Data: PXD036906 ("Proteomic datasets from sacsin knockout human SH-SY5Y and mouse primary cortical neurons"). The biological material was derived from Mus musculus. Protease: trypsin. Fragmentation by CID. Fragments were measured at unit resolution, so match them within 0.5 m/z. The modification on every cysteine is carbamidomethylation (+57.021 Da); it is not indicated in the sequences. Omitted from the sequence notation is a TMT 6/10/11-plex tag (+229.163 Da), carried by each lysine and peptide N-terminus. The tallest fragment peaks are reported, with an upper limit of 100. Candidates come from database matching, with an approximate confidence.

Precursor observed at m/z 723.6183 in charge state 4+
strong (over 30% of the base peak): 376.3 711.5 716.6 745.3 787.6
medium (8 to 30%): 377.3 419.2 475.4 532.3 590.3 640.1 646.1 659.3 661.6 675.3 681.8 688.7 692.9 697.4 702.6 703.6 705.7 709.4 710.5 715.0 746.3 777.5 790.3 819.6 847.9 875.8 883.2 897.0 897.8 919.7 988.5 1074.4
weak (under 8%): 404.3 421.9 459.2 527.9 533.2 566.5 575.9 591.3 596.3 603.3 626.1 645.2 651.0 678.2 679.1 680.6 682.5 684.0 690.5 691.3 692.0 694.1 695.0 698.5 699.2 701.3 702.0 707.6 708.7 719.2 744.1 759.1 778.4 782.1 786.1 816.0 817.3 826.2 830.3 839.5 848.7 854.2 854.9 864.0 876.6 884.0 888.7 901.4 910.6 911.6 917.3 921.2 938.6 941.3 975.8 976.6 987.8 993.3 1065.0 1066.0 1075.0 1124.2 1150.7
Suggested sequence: EDDGVPVICQVEHPAVTGNLQTQR
Confidence in the match: 99%
Modified residues: only the fixed ones | Elemental formula: C119[13C]4H200N35[15N]O42S | Monoisotopic mass: 2890.4446 Da | Error: -0.2 ppm | Bond coverage: 7 of 23 | Observed mass: 2890.444 Da | Residues the ladder does not order: E1-G4, P6-I8, C9-E12, H13-V16, T17-L20, T22-R24
Explained peaks:
- 404.3: y3
- 532.3: y4
- 533.2: y4+i
- 646.1: b4
- 661.6: y12(2+)
- 716.6: y19(3+)
- 745.3: b5
- 746.3: b5+i
- 919.7: y16(2+)
- 988.5: b16(2+)
- 1074.4: y19(2+)